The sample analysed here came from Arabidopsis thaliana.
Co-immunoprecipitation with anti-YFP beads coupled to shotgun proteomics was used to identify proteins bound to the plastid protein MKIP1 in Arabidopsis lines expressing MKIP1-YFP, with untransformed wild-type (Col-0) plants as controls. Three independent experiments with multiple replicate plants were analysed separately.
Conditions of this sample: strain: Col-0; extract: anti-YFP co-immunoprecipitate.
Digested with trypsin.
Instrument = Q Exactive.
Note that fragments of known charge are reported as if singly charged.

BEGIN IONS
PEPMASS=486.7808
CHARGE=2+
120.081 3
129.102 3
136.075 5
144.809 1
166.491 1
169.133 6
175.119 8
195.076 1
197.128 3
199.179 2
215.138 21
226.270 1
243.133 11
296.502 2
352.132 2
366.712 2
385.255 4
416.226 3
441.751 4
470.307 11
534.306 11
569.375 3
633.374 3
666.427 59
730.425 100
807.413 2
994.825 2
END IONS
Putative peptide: IEPVM(ox)VLR (fairly confident, 95%)
PTMs: oxidation on M5 | Monoisotopic mass: 971.5474 Da | Error: -0.4 ppm | Matched intensity: 86% | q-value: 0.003 | Measured neutral mass: 971.547 Da
Interpreted peaks: {"175.119": "y1", "534.306": "y4", "633.374": "y5", "730.425": "y6", "243.133": "b2", "470.307": "y4-CH4SO", "569.375": "y5-CH4SO", "666.427": "y6-CH4SO", "215.138": "a2", "169.133": "internal PV-CO", "197.128": "internal PV"}